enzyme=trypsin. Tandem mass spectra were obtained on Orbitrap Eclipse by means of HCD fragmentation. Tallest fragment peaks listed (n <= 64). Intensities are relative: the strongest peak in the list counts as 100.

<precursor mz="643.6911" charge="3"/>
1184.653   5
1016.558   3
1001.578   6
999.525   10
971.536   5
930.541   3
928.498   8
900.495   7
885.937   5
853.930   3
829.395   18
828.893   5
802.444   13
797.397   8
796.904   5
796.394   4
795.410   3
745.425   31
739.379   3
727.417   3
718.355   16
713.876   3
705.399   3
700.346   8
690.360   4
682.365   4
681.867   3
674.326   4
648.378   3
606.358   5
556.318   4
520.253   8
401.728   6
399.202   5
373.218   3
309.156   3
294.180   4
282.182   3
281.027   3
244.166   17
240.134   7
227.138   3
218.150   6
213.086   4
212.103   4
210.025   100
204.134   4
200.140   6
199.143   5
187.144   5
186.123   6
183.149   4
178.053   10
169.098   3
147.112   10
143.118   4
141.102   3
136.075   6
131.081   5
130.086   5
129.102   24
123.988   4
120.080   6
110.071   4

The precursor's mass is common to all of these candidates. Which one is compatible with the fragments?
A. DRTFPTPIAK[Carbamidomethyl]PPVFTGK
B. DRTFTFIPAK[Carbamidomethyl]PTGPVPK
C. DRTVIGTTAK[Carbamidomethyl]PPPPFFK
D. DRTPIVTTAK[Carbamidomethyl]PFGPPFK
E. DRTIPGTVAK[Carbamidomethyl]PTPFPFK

Answer: A, DRTFPTPIAK[Carbamidomethyl]PPVFTGK.

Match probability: 90%
Annotation: imm F = 120.080, y1-H2O = 129.102, y1-NH3 = 130.086, y1 = 147.112, y2-H2O = 186.123, y2 = 204.134, internal PIA = 282.182, internal PPV = 294.180, b5^2 = 309.156, y7^2 = 373.218, b7-H2O^2 = 399.202, b4 = 520.253, y11^2 = 606.358, y6 = 648.378, a6 = 690.360, b6-H2O = 700.346, y13^2 = 705.399, b6 = 718.355, y7-H2O = 727.417, y7 = 745.425, b7-H2O = 797.397, a8 = 900.495, b8 = 928.498, y8 = 930.541, a9 = 971.536, b9 = 999.525, y9 = 1001.578, b10 = 1184.653